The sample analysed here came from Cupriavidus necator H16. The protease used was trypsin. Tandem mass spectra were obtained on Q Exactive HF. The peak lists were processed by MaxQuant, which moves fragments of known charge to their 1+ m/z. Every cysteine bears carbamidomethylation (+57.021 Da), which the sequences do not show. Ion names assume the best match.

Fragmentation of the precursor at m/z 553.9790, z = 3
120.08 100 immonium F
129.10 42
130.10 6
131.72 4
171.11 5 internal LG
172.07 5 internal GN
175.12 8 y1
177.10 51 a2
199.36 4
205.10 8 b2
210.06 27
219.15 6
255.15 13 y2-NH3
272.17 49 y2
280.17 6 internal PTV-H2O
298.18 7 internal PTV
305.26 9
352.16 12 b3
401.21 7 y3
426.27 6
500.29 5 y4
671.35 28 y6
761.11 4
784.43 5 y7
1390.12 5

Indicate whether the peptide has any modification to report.
No, none.

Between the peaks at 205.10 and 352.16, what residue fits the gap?
A gap of 147.06 fits phenylalanine (F), residue mass 147.07.

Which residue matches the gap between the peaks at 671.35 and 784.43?
The gap amounts to 113.08; the matching residue is leucine or isoleucine (L/I) at residue mass 113.08.

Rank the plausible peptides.
GFFVKPTVLGNVEPR, 99%

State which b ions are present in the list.
b2 and b3.

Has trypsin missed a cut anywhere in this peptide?
No missed cleavages.

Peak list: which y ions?
y1, y2, y3, y4, y6 and y7.